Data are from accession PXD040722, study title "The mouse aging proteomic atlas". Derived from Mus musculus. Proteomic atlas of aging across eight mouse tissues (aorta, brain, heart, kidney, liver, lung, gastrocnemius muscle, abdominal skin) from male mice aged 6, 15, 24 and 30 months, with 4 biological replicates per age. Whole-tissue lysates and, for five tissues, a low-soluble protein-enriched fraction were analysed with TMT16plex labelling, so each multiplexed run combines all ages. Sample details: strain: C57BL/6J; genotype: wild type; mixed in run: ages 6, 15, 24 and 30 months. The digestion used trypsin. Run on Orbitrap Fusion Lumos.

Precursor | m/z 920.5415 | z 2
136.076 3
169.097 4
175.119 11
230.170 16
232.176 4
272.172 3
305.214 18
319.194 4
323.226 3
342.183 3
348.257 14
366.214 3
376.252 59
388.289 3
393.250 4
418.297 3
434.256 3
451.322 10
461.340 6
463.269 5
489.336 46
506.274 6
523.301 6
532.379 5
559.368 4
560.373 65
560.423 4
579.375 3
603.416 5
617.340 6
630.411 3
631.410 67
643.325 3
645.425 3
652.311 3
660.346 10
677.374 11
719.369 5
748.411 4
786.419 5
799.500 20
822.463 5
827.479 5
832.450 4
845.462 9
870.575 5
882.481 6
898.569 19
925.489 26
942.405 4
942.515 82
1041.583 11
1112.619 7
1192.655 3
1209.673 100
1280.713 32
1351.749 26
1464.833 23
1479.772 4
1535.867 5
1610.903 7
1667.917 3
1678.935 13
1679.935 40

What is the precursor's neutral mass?
The neutral mass is 1839.068 Da, from (m/z − 1.00728) × 2.

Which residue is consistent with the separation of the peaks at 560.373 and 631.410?
The gap is 71.037, which matches alanine (A), residue mass 71.037.

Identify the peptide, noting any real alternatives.
(tmtpro)-ALAAPAVPPAPGPPGPR - secure

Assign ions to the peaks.
int. AP: 169.10
y_1: 175.12
y_2: 272.17
tag ion: 305.21
a_1: 348.26
b_1: 376.25
a_2: 461.34
b_2: 489.34
y_5-17: 506.27
y_5: 523.30
a_3: 532.38
b_3: 560.37
a_4: 603.42
b_4: 631.41
y_7-17: 660.35
y_7: 677.37
y_8: 748.41
b_6: 799.50
y_9: 845.46
a_7: 870.58
b_7: 898.57
y_10-17: 925.49
y_10: 942.52
y_11: 1041.58
y_12: 1112.62
y_13-17: 1192.66
y_13: 1209.67
y_14: 1280.71
y_15: 1351.75
y_16: 1464.83

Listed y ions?
y1, y2, y5, y7, y8, y9, y10, y11, y12, y13, y14, y15 and y16.

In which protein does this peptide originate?
Serine/threonine-protein kinase PAK 4 (Pak4, Q8BTW9), residues 276 to 292.

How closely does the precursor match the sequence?
Referenced to the computed m/z of 920.5418, the error is -0.4 ppm.